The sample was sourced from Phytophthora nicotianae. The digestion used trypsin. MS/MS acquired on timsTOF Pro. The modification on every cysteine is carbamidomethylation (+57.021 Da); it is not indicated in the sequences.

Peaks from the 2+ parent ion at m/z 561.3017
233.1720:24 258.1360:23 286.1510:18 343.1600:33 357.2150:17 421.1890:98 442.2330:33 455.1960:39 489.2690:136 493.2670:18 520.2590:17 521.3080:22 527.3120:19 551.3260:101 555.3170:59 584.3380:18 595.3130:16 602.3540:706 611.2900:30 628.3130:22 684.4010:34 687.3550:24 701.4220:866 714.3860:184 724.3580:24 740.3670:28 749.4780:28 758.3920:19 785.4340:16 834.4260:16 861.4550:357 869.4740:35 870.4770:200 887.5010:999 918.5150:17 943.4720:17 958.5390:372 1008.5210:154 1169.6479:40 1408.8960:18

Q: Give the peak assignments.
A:
- 489.2690: y4
- 602.3540: y5
- 701.4220: y6
- 887.5010: y7
- 958.5390: y8
- 421.1890: b3
- 520.2590: b4
- 357.2150: y3-17
- 584.3380: y5-18
- 684.4010: y6-17
- 870.4770: y7-17
- 343.1600: LDN internal
- 442.2330: VLDN internal

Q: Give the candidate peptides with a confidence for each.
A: YAWVLDNLK 0.99

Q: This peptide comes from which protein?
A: Elongation factor 1-alpha (Tef1, A0A0W8CIL7), residues 56 to 64 (not unique: other genes encoding it, 5).

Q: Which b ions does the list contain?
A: b3 and b4.

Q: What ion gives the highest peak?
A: The ion observed at m/z 887.5010 is y7. It represents the last 7 residues (WVLDNLK), charge 1+.

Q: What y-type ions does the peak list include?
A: y4, y5, y6, y7 and y8.